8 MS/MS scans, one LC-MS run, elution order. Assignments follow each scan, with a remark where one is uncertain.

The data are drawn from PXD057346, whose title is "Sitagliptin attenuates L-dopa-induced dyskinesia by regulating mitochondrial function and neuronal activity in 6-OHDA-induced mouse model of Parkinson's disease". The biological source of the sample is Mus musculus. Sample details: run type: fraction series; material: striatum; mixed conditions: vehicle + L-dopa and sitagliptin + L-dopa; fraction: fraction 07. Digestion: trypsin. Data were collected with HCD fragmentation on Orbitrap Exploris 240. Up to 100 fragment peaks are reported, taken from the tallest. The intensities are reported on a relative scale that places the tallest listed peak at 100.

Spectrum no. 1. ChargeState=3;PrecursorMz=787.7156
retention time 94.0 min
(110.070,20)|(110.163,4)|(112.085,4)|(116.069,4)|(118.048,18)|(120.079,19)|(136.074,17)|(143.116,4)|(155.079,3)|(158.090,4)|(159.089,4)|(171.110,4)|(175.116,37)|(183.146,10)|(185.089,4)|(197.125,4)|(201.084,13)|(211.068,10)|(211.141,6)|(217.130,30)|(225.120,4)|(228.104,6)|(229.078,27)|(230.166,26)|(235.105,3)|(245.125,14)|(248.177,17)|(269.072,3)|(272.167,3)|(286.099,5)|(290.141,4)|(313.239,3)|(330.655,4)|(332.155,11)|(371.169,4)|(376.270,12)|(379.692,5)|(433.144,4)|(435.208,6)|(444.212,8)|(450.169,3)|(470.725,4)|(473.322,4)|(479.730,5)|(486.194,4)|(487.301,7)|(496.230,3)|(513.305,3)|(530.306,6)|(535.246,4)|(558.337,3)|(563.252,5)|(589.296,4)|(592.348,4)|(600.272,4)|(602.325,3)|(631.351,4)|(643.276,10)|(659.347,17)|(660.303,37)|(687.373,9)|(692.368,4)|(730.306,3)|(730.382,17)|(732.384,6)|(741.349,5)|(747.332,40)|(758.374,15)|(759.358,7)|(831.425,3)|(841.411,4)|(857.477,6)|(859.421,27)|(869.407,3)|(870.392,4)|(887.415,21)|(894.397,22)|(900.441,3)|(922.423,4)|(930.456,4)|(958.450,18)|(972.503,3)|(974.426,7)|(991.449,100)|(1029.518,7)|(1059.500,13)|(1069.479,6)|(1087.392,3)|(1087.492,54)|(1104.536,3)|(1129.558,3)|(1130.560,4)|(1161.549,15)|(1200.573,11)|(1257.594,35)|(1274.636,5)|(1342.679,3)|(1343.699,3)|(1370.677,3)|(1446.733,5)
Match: (+229.16)-QGDK(+100.02)EAELGLPFSPLC(+57.02)DR (confidence 0.90)
Modified residues: a TMT 6/10/11-plex tag on the N-terminus, succinylation on K4 and carbamidomethylation on C16
Calculated mass: 2360.1521 Da
Precursor mass error: -11.5 ppm
Intensity explained: 71%
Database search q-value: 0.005
Assigned peaks:
mz,ion
112.085,R-NH3 immonium
120.079,F immonium
143.116,int LG-CO
158.090,y1-NH3+
171.110,int LG
175.116,y1+
183.146,int LP-CO
185.089,int SP
201.084,int EA
211.141,int LP
217.130,int PF-CO
230.166,tag ion
235.105,int FS
245.125,int PF
290.141,y2+
330.655,y5++
332.155,int PFS
371.169,int PLC(+57.02)
379.692,b4++
433.144,y3-NH3+
435.208,b5-H2O++
444.212,b5++
450.169,y3+
470.725,b6-H2O++
479.730,b6++
486.194,int PLC(+57.02)D
496.230,y8++
535.246,b7-H2O++
563.252,y4+
643.276,y5-NH3+
660.303,y5+
730.306,y6-NH3+
730.382,a4+
741.349,b4-NH3+
747.332,y6+
758.374,b4+
859.421,a5+
869.407,b5-H2O+
870.392,b5-NH3+
887.415,b5+
894.397,y7+
930.456,a6+
958.450,b6+
974.426,y8-NH3+
991.449,y8+
1059.500,a7+
1069.479,b7-H2O+
1087.492,b7+
1104.536,y9+
1161.549,y10+
1200.573,b8+
1257.594,b9+
1274.636,y11+
1342.679,a10+
1370.677,b10+

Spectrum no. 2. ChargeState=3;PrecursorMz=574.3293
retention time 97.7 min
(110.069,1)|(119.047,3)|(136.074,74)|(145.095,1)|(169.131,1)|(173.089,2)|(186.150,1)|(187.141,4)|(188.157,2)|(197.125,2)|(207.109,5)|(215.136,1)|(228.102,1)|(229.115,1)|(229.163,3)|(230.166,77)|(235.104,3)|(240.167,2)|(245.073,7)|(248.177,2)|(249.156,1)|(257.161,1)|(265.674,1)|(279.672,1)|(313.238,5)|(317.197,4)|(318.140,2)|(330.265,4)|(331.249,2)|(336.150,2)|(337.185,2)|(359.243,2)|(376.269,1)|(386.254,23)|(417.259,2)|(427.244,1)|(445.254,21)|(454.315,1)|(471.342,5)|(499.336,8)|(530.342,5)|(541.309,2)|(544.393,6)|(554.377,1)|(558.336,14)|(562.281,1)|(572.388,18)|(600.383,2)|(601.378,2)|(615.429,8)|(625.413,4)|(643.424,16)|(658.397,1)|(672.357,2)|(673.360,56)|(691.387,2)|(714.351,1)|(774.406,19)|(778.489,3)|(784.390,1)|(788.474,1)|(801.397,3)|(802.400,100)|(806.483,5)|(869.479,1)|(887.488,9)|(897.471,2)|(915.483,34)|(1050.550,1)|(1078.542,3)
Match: (+229.16)-SQIDELYAT(-18.01)IK(+229.16) (confidence 0.30) / anything else (confidence 0.70)
Assigned peaks:
mz,ion
136.074,Y immonium
169.131,int T(-18.01)I-CO
197.125,int T(-18.01)I
207.109,int YA-CO
229.115,int ID
230.166,tag ion
235.104,int YA
245.073,int DE
317.197,b1+
318.140,int YAT(-18.01)
359.243,y1-NH3+
376.269,y1+
417.259,a2+
427.244,b2-H2O+
445.254,b2+
471.342,y2-H2O+
530.342,a3+
541.309,b3-NH3+
554.377,y3-H2O+
558.336,b3+
572.388,y3+
625.413,y4-H2O+
643.424,y4+
673.360,b4+
774.406,a5+
784.390,b5-H2O+
788.474,y5-H2O+
802.400,b5+
806.483,y5+
887.488,a6+
897.471,b6-H2O+
915.483,b6+
1050.550,a7+
1078.542,b7+

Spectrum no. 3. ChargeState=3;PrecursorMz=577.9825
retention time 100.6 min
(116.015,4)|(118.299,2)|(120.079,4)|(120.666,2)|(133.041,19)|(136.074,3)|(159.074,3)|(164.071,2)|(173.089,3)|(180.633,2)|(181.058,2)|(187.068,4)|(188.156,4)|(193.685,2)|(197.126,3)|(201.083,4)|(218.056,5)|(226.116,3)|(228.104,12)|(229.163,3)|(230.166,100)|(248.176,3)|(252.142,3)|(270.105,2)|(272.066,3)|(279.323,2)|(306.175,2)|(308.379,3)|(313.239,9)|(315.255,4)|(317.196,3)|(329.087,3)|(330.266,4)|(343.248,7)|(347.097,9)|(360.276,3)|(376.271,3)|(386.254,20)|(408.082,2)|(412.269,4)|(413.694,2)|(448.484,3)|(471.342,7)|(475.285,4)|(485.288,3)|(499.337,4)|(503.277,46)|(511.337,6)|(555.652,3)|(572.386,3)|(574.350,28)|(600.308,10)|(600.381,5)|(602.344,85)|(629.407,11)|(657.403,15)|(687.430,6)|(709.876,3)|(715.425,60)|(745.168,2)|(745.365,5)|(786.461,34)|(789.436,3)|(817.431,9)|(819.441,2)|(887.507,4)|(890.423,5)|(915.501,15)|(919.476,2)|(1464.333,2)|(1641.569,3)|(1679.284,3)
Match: (+229.16)-LC(+57.02)VIAEC(+57.02)GE(-18.01)LK(+229.16) (confidence 0.65) / anything else (confidence 0.35)
Assigned peaks:
mz,ion
133.041,C(cam) immonium
173.089,int AE-CO
201.083,int AE
218.056,int C(+57.02)G
230.166,tag ion
315.255,a1+
329.087,int C(+57.02)GE(-18.01)
343.248,b1+
347.097,int EC(+57.02)G
376.271,y1+
471.342,y2-H2O+
475.285,a2+
503.277,b2+
574.350,a3+
600.381,y3+
602.344,b3+
657.403,y4+
687.430,a4+
715.425,b4+
786.461,b5+
817.431,y5+
887.507,a6+
915.501,b6+

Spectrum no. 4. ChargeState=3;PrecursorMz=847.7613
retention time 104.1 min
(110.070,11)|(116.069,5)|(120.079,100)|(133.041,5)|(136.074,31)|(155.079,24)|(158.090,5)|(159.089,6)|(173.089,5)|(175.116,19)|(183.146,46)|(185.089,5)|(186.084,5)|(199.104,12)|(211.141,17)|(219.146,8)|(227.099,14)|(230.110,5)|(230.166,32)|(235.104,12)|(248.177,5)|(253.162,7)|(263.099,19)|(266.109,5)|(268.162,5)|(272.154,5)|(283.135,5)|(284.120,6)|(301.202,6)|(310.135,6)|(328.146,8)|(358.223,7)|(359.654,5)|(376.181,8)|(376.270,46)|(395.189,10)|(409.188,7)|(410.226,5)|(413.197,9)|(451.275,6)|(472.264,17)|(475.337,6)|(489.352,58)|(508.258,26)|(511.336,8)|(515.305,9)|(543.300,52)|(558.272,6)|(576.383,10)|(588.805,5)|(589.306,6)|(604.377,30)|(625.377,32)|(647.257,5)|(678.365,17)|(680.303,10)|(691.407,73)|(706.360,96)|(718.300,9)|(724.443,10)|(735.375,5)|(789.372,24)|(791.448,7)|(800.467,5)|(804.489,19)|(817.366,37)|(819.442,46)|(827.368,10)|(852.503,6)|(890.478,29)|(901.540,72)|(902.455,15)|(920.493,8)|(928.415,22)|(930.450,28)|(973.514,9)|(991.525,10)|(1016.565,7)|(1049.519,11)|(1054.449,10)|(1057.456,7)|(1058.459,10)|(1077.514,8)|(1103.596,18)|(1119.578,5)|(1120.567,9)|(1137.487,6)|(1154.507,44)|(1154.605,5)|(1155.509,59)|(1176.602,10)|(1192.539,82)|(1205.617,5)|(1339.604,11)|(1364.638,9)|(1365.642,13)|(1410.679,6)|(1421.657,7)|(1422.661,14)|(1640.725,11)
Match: LRQC(+57.02)C(+57.02)VLFDFVSDPLSDLK(+229.16) (confidence 0.99)
Modified residues: carbamidomethylation on C4, carbamidomethylation on C5 and a TMT 6/10/11-plex tag on K19
Calculated mass: 2540.2970 Da
Precursor mass error: -13.7 ppm
Intensity explained: 51%
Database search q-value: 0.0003
Assigned peaks:
mz,ion
120.079,F immonium
133.041,C(cam) immonium
183.146,int PL-CO
211.141,int PL
230.166,tag ion
235.104,int FD-CO
253.162,b2-NH3+
263.099,int FD
359.654,b5++
376.181,int LFD
376.270,y1+
409.188,b6++
413.197,int SDPL
451.275,y6++
489.352,y2+
543.300,y8-H2O++
558.272,b4+
604.377,y3+
691.407,y4+
718.300,b5+
789.372,a6+
804.489,y5+
817.366,b6+
901.540,y6+
902.455,a7+
930.450,b7+
1016.565,y7+
1049.519,a8+
1077.514,b8+
1103.596,y8+
1192.539,b9+
1339.604,b10+
1421.657,b11-NH3+
1640.725,b13+

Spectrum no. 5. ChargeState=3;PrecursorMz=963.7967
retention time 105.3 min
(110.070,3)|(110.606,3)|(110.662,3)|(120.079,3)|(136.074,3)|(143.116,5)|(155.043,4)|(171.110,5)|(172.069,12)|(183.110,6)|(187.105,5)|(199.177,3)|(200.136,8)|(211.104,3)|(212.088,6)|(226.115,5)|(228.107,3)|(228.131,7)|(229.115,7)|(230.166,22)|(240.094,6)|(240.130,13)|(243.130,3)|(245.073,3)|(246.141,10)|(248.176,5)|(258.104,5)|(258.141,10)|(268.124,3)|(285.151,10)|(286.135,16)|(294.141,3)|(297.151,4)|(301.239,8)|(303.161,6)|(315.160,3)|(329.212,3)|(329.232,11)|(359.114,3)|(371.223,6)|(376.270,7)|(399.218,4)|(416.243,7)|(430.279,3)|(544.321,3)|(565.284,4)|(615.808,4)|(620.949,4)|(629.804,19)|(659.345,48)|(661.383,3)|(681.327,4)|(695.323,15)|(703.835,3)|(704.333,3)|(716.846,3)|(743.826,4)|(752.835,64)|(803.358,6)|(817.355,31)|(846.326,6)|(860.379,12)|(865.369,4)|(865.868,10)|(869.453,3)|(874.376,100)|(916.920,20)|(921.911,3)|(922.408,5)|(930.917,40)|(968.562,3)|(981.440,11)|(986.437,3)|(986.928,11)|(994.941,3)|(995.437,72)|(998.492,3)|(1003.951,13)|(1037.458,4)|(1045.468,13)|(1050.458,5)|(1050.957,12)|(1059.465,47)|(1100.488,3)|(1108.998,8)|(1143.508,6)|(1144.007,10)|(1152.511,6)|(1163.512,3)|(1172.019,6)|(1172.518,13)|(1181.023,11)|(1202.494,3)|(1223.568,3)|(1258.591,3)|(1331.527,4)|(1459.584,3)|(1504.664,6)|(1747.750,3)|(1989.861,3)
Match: (+229.16)-VTNDARENEMDENLEQVSGIIGNL (confidence 0.99)
Modified residues: a TMT 6/10/11-plex tag on the N-terminus
Calculated mass: 2888.4025 Da
Precursor mass error: -11.8 ppm
Intensity explained: 79%
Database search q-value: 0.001
Organism: Mus musculus
Cleavage: one end was not made by the enzyme
Assigned peaks:
mz,ion
143.116,int GI-CO
171.110,int GI
172.069,int GN
187.105,int VS
228.131,y2-H2O+
229.115,y2-NH3+
230.166,tag ion
240.094,int EQ-H2O
240.130,int SGI-H2O
243.130,int LE
245.073,int DE
246.141,y2+
258.104,int EQ
258.141,int SGI
285.151,y3-H2O+
286.135,y3-NH3+
297.151,int QVS-H2O
301.239,a1+
303.161,y3+
315.160,int QVS
329.232,b1+
359.114,int DEN
371.223,int SGII
399.218,y4-NH3+
416.243,y4+
430.279,b2+
544.321,b3+
565.284,b8++
629.804,b9++
659.345,b4+
695.323,b10++
743.826,b11-H2O++
752.835,b11++
817.355,b12++
865.369,b13-H2O++
865.868,b13-NH3++
869.453,b6-NH3+
874.376,b13++
921.911,b14-H2O++
922.408,b14-NH3++
930.917,b14++
986.437,b15-H2O++
986.928,b15-NH3++
995.437,b15++
998.492,b7-NH3+
1050.458,b16-H2O++
1050.957,b16-NH3++
1059.465,b16++
1100.488,b17-NH3++
1108.998,b17++
1143.508,b18-H2O++
1144.007,b18-NH3++
1152.511,b18++
1172.019,b19-H2O++
1172.518,b19-NH3++
1181.023,b19++
1258.591,b9+
1504.664,b11+
1747.750,b13+
1989.861,b15+

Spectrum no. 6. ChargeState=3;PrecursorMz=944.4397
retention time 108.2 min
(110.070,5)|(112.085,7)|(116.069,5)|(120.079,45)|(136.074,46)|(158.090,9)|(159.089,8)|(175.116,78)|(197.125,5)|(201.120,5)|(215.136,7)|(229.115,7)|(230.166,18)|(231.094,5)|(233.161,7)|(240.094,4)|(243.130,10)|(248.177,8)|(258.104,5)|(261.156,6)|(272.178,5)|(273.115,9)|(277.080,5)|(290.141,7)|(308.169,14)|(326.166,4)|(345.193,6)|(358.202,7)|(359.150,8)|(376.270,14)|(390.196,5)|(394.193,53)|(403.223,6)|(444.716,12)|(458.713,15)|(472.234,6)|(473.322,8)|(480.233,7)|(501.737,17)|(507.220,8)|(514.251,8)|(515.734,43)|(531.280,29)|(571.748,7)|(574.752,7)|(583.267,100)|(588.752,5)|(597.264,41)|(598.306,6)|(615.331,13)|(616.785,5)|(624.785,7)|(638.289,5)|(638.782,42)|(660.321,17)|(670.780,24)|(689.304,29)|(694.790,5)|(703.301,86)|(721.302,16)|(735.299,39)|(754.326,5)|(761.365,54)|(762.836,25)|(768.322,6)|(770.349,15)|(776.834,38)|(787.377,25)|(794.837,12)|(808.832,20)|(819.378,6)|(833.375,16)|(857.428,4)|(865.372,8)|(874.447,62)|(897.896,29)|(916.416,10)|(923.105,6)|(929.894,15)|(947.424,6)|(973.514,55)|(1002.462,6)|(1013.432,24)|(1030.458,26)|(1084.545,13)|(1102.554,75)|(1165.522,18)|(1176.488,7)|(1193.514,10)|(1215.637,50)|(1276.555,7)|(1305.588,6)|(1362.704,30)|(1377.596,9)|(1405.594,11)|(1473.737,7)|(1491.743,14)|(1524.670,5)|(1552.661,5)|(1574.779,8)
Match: (+229.16)-NRN(+0.98)GDENYM(+15.99)EFLEVLTEQLDR (confidence 0.70) / (+229.16)-N(+0.98)RNGDENYM(+15.99)EFLEVLTEQLDR (confidence 0.30)
Positional isomers that this scan does not fully resolve.
Organism: Mus musculus
Assigned peaks, assuming the first:
mz,ion
112.085,R-NH3 immonium
120.079,F immonium
136.074,Y immonium
158.090,y1-NH3+
175.116,y1+
197.125,int LT-H2O
201.120,int EV-CO
215.136,int LT
229.115,int EV
230.166,tag ion
231.094,int TE
233.161,int FL-CO
240.094,int EQ-H2O
243.130,int LE
258.104,int EQ
261.156,int FL
273.115,y2-NH3+
277.080,int M(+15.99)E
290.141,y2+
308.169,b3++
359.150,int TEQ
390.196,int EFL
394.193,b5++
403.223,y3+
458.713,b6++
472.234,int LTEQ
507.220,b7-NH3++
514.251,y4-NH3+
515.734,b7++
531.280,y4+
588.752,b8-NH3++
597.264,b8++
598.306,b3-NH3+
615.331,b3+
660.321,y5+
670.780,b9++
735.299,b10++
761.365,y6+
770.349,b5-NH3+
787.377,b5+
808.832,b11++
857.428,y7-NH3+
865.372,b12++
874.447,y7+
916.416,b6+
923.105,precursor-CH4SO+++
929.894,b13++
973.514,y8+
1002.462,a7+
1013.432,b7-NH3+
1030.458,b7+
1084.545,y9-H2O+
1102.554,y9+
1165.522,a8+
1176.488,b8-NH3+
1193.514,b8+
1215.637,y10+
1276.555,b9-CH4SO+
1362.704,y11+
1405.594,b10-CH4SO+
1473.737,y12-H2O+
1491.743,y12+
1552.661,b11-CH4SO+
1574.779,y13-CH4SO+

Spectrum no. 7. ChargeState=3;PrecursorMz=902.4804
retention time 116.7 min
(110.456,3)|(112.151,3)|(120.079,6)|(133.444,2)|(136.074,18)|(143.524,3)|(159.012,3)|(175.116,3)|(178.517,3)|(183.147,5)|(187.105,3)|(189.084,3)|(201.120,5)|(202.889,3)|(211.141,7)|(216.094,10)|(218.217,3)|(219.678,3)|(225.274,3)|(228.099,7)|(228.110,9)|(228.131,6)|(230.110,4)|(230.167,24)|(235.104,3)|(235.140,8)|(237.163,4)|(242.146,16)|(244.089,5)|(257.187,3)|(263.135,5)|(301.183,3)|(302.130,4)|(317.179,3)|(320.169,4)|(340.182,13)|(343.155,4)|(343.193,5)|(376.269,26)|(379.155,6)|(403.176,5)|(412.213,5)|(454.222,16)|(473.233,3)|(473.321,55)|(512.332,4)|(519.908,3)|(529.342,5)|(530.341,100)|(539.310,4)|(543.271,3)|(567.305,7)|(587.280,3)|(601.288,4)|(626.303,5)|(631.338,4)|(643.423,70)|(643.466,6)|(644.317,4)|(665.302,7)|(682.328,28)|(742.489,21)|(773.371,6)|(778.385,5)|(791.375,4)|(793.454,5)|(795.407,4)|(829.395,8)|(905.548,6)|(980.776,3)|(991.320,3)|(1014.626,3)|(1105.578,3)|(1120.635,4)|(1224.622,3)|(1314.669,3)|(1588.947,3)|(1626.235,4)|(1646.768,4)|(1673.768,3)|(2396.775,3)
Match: LQTSVDFPLENLDLSQYVIGPK(+229.16) (confidence 0.90)
Modified residues: a TMT 6/10/11-plex tag on K22
Calculated mass: 2704.4526 Da
Precursor mass error: -12.3 ppm
Intensity explained: 77%
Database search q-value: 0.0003
Organism: Mus musculus
Assigned peaks:
mz,ion
120.079,F immonium
136.074,Y immonium
183.147,int PL-CO
187.105,int SV
189.084,int TS
201.120,int LS
211.141,int PL
216.094,int SQ
228.131,int NL
230.110,int QT
230.167,tag ion
235.140,int YV-CO
237.163,y2++
242.146,b2+
244.089,int EN
263.135,int YV
302.130,int SVD
340.182,int PLE
343.155,int NLD
343.193,b3+
376.269,y1+
379.155,int SQY
403.176,int TSVD
412.213,b4-H2O+
454.222,int PLEN
473.233,int DFPL
473.321,y2+
512.332,y3-H2O+
530.341,y3+
567.305,int PLENL
626.303,b6-H2O+
643.423,y4+
644.317,b6+
682.328,int PLENLD
742.489,y5+
773.371,b7-H2O+
791.375,b7+
905.548,y6+
1120.635,y8+

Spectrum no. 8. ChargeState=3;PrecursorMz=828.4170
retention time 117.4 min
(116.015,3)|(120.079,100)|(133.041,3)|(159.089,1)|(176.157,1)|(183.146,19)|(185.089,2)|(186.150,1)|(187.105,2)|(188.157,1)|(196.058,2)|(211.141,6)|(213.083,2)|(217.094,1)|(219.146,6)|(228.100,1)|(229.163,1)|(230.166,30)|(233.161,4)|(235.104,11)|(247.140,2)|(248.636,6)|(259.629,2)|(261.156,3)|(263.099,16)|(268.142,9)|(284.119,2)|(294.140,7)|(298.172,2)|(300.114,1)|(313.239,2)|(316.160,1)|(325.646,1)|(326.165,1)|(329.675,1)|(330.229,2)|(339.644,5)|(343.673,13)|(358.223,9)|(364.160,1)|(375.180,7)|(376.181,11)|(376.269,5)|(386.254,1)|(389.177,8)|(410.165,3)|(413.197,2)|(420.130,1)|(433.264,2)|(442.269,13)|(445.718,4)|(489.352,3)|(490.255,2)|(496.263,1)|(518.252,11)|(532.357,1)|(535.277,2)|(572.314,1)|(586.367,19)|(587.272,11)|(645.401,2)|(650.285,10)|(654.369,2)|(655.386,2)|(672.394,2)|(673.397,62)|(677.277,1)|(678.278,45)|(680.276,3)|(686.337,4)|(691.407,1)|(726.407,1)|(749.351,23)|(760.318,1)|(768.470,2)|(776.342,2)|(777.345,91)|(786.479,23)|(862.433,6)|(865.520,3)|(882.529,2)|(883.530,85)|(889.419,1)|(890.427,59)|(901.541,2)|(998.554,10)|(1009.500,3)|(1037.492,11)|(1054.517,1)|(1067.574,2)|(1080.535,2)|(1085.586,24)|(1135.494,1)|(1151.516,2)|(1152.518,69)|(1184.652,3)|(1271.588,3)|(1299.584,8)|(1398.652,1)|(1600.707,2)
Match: (+229.16)-QC(+57.02)C(+57.02)VLFDFVSDPLSD(-18.01)LK(+229.16) (confidence 0.85) / anything else (confidence 0.15)
Modified residues: a TMT 6/10/11-plex tag on the N-terminus, carbamidomethylation on C2, carbamidomethylation on C3, dehydration on D15 and a TMT 6/10/11-plex tag on K17
Calculated mass: 2482.2642 Da
Precursor mass error: -14.1 ppm
Intensity explained: 87%
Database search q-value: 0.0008
Assigned peaks:
mz,ion
120.079,F immonium
133.041,C(cam) immonium
183.146,int PL-CO
185.089,int DP-CO
187.105,int VS
211.141,int PL
213.083,int DP
219.146,int FV-CO
230.166,tag ion
233.161,int LF-CO
235.104,int FD-CO
247.140,int FV
261.156,int LF
263.099,int FD
298.172,int PLS
300.114,int SDP
326.165,int DPL
330.229,a1+
358.223,b1+
376.181,int LFD
376.269,y1+
410.165,int FDF
413.197,int SDPL
420.130,int C(+57.02)C(+57.02)V
433.264,y6-H2O++
442.269,y6++
489.352,y2+
490.255,a2+
518.252,b2+
586.367,y3+
650.285,a3+
655.386,y4-H2O+
673.397,y4+
678.278,b3+
749.351,a4+
760.318,b4-NH3+
768.470,y5-H2O+
777.345,b4+
786.479,y5+
862.433,a5+
865.520,y6-H2O+
883.530,y6+
890.427,b5+
998.554,y7+
1009.500,a6+
1037.492,b6+
1067.574,y8-H2O+
1085.586,y8+
1135.494,b7-NH3+
1152.518,b7+
1184.652,y9+
1271.588,a8+
1299.584,b8+
1398.652,b9+
1600.707,b11+